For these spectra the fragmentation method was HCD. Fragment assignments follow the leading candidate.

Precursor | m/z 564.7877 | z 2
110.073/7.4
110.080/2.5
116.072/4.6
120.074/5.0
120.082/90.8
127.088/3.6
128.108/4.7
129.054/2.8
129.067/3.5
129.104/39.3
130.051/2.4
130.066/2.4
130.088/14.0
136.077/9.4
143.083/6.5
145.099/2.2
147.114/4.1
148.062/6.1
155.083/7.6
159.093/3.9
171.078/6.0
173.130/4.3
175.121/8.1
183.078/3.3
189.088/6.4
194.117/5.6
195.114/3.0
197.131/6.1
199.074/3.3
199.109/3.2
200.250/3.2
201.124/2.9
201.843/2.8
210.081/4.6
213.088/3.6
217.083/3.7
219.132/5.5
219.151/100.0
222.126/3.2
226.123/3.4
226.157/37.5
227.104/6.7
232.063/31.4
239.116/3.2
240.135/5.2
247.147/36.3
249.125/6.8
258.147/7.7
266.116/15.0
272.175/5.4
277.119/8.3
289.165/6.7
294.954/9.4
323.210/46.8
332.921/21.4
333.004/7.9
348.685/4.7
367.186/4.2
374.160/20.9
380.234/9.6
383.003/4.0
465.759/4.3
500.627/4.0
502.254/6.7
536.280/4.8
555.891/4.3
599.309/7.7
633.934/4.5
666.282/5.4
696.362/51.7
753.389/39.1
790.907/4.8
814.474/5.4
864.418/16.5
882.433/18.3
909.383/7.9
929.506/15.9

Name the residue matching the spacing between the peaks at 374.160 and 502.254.
The gap equals 128.094 and corresponds to lysine (K), which has a residue mass of 128.095.

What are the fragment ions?
* 120.082 = imm F
* 127.088 = int(GP-CO)
* 130.051 = y1-H2O
* 148.062 = y1
* 155.083 = int(GP)
* 195.114 = int(PP)
* 199.109 = int(PE-CO)
* 219.151 = a2
* 226.157 = int(PK)
* 227.104 = int(PE)
* 247.147 = b2
* 249.125 = int(FE-CO)
* 277.119 = int(FE)
* 323.210 = int(PPK)
* 348.685 = y6²⁺
* 374.160 = y3
* 380.234 = int(GPPK)
* 502.254 = y4
* 599.309 = y5
* 696.362 = y6
* 753.389 = y7
* 864.418 = y8-H2O
* 882.433 = y8

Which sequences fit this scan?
{"VFEGPPKPEE": "secure"}

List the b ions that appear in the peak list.
b2.

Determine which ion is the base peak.
Peak at m/z 219.151, assigned a2: the first 2 residues (VF), charge 1+, minus CO.

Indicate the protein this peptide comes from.
Neutral cholesterol ester hydrolase 1 (NCEH1, Q6PIU2), residues 94 to 103.

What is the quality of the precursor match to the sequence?
The calculated m/z is 564.7822, so the error is +9.7 ppm.